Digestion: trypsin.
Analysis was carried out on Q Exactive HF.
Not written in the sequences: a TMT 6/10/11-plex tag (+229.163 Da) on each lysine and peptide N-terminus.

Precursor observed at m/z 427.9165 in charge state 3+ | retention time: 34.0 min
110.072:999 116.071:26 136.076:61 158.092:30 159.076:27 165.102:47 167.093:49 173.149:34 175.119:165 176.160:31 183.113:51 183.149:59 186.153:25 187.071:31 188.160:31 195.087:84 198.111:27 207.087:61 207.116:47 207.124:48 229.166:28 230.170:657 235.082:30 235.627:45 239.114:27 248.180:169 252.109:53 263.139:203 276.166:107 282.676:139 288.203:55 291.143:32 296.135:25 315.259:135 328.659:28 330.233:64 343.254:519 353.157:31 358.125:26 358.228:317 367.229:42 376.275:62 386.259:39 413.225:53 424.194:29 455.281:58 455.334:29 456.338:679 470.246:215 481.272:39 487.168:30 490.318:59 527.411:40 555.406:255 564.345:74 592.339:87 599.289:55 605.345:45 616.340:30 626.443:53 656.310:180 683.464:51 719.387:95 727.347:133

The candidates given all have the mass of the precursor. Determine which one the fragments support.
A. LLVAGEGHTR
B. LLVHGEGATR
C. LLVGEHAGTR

A, that is, LLVAGEGHTR. Tally of matched b and y ions: 15 for A, 7 for B and 7 for C.

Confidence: 0.99
What each peak is: 175.119 = y1, 276.166 = y2, 413.225 = y3, 207.116 = y3^2, 470.246 = y4, 235.627 = y4^2, 599.289 = y5, 656.310 = y6, 328.659 = y6^2, 727.347 = y7, 343.254 = b1, 456.338 = b2, 555.406 = b3, 626.443 = b4, 683.464 = b5, 158.092 = y1-NH3, 198.111 = y3-H2O^2, 291.143 = y5-H2O^2, 315.259 = a1, 527.411 = a3, 159.076 = GE-CO internal, 167.093 = GH-CO internal, 187.071 = GE internal, 195.087 = GH internal, 239.114 = HT internal, 296.135 = GHT internal, 110.072 = imm H, 230.170 = tag ion